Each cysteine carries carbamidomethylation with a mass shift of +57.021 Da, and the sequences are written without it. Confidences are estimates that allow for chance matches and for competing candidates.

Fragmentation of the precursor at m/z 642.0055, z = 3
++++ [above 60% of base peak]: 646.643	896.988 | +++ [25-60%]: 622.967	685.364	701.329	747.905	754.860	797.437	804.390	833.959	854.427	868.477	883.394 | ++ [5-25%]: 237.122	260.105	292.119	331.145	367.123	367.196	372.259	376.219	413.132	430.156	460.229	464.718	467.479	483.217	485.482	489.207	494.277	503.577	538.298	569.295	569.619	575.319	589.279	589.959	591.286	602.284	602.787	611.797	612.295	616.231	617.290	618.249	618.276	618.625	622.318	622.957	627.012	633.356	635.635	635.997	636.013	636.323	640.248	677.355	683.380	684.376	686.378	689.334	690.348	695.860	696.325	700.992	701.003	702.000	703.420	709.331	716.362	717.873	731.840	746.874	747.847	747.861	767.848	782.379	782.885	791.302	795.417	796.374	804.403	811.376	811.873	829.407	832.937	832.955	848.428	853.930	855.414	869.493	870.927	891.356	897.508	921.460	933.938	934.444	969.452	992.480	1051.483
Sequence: MGAAVETYRIEPIAFGAK - 0.99
Modifications: none
Formula: C87H138N22O25S
Calculated monoisotopic mass: 1922.9924 Da
Precursor error: +1.2 ppm
Explained intensity: 25%
Bonds covered: 9 of 17
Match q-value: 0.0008
From protein: Elongation factor 1-beta (NEF87_002357, A0ABY6HUP3)
Residues: 41-58
Organism: Candidatus Lokiarchaeum
Measured neutral mass: 1922.995 Da
Residues the ladder does not order: T7-E11, P12-I13, A14-G16, A17-K18
Ion assignments: y7 703.42, y12++ 683.38, y13++ 747.91, y14++ 797.44, y15++ 832.96, y16++ 868.48, y17++ 896.99, b3 260.11, b4 331.15, b13++ 716.36, b16++ 853.93, y7-NH3 686.38, b11-H2O++ 602.28, b11-NH3++ 602.79, prec-H2O+++ 636.00, prec-NH3+++ 636.32

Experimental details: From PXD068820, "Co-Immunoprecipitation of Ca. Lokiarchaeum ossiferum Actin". The sample analysed here came from Candidatus Lokiarchaeum ossiferum. Conditions of this sample: material: formaldehyde-crosslinked cell lysate; treatment: IgG beads (control); extract: immunoprecipitation, on-bead digest. Digestion: trypsin. Spectra were acquired on timsTOF HT.